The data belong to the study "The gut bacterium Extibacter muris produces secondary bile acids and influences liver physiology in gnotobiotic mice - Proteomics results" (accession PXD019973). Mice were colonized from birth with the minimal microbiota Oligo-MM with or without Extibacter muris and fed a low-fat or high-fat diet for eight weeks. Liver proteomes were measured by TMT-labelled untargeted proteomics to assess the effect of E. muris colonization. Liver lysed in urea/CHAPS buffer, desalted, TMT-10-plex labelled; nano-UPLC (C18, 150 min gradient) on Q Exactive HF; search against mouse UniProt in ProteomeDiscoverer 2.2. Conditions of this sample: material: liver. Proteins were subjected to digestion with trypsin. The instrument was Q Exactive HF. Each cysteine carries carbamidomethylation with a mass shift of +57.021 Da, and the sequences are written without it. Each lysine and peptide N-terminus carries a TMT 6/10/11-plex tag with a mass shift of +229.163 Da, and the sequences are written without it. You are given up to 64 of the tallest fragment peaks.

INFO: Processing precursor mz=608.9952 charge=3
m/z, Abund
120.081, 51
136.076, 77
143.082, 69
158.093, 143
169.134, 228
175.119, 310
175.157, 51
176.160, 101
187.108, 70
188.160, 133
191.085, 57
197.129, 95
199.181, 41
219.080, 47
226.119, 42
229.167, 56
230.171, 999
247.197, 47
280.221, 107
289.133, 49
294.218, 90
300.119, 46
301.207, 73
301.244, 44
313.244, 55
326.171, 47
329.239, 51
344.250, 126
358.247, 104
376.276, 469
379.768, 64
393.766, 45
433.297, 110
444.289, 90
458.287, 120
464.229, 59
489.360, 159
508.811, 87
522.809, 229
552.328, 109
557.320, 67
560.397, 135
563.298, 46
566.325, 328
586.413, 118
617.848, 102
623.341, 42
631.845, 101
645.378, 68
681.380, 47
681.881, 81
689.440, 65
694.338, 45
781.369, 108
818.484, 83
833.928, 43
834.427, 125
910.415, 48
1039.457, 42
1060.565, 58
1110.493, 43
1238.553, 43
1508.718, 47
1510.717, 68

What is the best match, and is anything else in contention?
KQAEESMVASMR
Estimated confidence: 99%
Other possibilities: none in contention

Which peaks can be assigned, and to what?
m/z 158.093: y_1-NH3
m/z 175.119: y_1
m/z 230.171: cleaved tag
m/z 289.133: y_2-NH3
m/z 294.218: b_1 2+
m/z 358.247: b_2 2+
m/z 393.766: b_3 2+
m/z 458.287: b_4 2+
m/z 464.229: y_4
m/z 522.809: b_5 2+
m/z 557.320: b_6-H2O 2+
m/z 563.298: y_5
m/z 566.325: b_6 2+
m/z 631.845: b_7 2+
m/z 681.380: b_8 2+
m/z 694.338: y_6
m/z 781.369: y_7
m/z 910.415: y_8
m/z 1039.457: y_9
m/z 1110.493: y_10
m/z 1238.553: y_11

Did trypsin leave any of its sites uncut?
The count is 1, after K1.